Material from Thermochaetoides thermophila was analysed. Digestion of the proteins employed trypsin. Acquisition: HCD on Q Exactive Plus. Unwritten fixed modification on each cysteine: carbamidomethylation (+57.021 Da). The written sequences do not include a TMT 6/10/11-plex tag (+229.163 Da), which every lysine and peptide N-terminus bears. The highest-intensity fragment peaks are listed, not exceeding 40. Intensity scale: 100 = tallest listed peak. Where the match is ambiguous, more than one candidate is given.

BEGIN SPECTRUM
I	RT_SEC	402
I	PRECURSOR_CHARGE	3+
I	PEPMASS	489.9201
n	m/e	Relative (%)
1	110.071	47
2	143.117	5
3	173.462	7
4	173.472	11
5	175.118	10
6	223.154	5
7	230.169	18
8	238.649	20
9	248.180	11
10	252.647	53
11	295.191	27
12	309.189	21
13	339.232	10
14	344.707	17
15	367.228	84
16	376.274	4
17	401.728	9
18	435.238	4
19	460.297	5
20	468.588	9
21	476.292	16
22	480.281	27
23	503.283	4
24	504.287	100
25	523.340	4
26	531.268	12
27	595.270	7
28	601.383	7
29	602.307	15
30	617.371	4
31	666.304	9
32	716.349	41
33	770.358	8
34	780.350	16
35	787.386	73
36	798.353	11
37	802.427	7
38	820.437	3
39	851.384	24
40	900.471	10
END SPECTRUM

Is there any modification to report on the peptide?
Yes. On the peptide: oxidation on M9.

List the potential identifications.
HHIANACLM[Oxidation]R
Chance of being right: 0.99

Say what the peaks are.
- 110.071: imm H
- 175.118: y1
- 230.169: tag ion
- 252.647: b2^2
- 309.189: b3^2
- 339.232: a1
- 344.707: b4^2
- 367.228: b1
- 401.728: b5^2
- 435.238: y3
- 468.588: prec-CH4SO^3
- 476.292: a2
- 504.287: b2
- 531.268: y4-CH4SO
- 595.270: y4
- 602.307: y5-CH4SO
- 617.371: b3
- 666.304: y5
- 716.349: y6-CH4SO
- 780.350: y6
- 787.386: y7-CH4SO
- 851.384: y7
- 900.471: y8-CH4SO

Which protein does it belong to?
Deoxyhypusine synthase (CTHT_0015690, G0S220, Chaetomium thermophilum), residues 278 to 287.